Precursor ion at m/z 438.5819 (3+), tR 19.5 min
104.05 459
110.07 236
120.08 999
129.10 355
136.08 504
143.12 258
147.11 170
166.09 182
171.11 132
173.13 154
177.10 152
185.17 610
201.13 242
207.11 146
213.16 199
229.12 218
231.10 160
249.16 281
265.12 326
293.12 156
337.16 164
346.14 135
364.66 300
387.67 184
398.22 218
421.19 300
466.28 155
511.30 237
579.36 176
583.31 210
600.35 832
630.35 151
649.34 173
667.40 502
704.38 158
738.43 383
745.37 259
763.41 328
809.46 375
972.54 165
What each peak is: y1 147.11; y3 398.22; y4 511.30; y6 667.40; y7 738.43; y8 809.46; y9 972.54; b2 213.16; y1-H2O 129.10; a2 185.17; immonium H 110.07; immonium Y 136.08
Assignment: IVEYAAGVLHNK
How sure: very strong
PTMs: none | Calculated monoisotopic mass: 1312.7139 Da | Precursor error: +7.6 ppm | Matched intensity: 35% | Bonds covered: 8 of 11 | Source protein: Ferredoxin (SAMN02745219_02238, A0A1M6I7X9) | Measured neutral mass: 1312.724 Da | Order taken from the database: I1-V2, G7-V8, H10-N11

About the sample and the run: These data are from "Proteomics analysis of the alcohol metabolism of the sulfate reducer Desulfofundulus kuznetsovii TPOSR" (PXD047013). The sample comes from Desulfofundulus sp. TPOSR. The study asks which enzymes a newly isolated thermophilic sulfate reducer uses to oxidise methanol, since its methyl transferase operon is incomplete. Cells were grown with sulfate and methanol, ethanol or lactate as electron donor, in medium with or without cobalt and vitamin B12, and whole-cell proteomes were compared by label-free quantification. Protein digestion was performed with trypsin. How were the spectra acquired? On Orbitrap Exploris 480, using HCD.